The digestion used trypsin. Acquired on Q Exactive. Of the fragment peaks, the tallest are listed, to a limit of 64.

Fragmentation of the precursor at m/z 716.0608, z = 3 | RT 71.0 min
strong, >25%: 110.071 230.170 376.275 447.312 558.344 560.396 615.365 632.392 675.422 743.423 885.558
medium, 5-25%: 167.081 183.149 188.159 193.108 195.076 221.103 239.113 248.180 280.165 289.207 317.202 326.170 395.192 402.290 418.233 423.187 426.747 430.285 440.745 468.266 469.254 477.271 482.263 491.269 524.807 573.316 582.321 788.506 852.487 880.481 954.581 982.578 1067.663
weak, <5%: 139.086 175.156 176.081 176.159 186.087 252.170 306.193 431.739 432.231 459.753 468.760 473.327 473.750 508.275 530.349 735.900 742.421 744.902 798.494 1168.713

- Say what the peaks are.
  y1: 376.275
y2: 447.312
y3: 560.396
y4: 675.422
y5: 788.506
y6: 885.558
b1: 317.202
b2: 430.285
b3: 558.344
b4: 615.365
b5: 743.423
b6: 880.481
b6^2: 440.745
b7^2: 491.269
y7-H3PO4: 954.581
y8-H3PO4: 1067.663
y9-H3PO4: 1168.713
b6-H2O^2: 431.739
b6-NH3^2: 432.231
b7-H2O^2: 482.263
b9-H3PO4^2: 582.321
b12-H3PO4^2: 744.902
a1: 289.207
a2: 402.290
a3: 530.349
a6: 852.487
int. QG: 186.087
int. HT-H2O: 221.103
int. HT: 239.113
int. PLD: 326.170
imm H: 110.071
whole tag: 230.170

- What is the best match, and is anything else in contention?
  (tmt)-SIQGQHTIS(ph)PLDLAK(tmt) 98%

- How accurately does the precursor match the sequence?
  The error is +0.2 ppm relative to the theoretical m/z of 716.0606.